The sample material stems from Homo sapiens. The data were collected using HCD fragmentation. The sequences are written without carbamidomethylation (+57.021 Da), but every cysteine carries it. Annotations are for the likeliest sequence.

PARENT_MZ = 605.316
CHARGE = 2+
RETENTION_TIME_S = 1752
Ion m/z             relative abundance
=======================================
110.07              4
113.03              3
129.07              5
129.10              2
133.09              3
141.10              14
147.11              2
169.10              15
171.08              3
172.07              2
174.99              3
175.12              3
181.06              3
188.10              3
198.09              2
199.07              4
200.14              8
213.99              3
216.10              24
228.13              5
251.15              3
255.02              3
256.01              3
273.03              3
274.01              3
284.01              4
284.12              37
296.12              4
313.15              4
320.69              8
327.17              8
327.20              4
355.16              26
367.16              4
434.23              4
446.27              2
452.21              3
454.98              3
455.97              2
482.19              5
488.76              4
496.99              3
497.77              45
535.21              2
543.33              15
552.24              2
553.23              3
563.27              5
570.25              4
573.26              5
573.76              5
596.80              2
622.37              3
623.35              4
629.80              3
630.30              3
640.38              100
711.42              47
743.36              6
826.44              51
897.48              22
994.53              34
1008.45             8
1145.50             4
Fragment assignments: {"y1 +R": 175.12, "y4 +GTI": 446.27, "y5 +P": 543.33, "y6 +P": 640.38, "y6++": 320.69, "y7 +A": 711.42, "y8 +D": 826.44, "y9 +A": 897.48, "y10 +P": 994.53, "y10++": 497.77, "b2 +TN": 216.10, "b3 +P": 313.15, "b6 +ADA": 570.25, "y6-H2O": 622.37, "y6-NH3": 623.35, "y10-H2O++": 488.76, "b2-H2O": 198.09, "b2-NH3": 199.07, "b3-NH3": 296.12, "b4-NH3": 367.16, "b5-NH3": 482.19, "b6-H2O": 552.24, "b6-NH3": 553.23, "a2": 188.10, "prec-NH3++": 596.80, "internal PA-CO": 141.10, "internal PA": 169.10, "internal PAD": 284.12, "internal PADA": 355.16, "internal PADAP": 452.21}
What it could be:
#1 TNPADAPPGTIR, probability 99%
Chemical formula: C51H84N16O18; Share of listed intensity explained: 79%; Bonds covered: 8 of 11; Source protein: Nucleoside diphosphate kinase 3 (NME3, Q13232); Position in protein: 111-122; Stretches of unproven order: T1-N2, G9-I11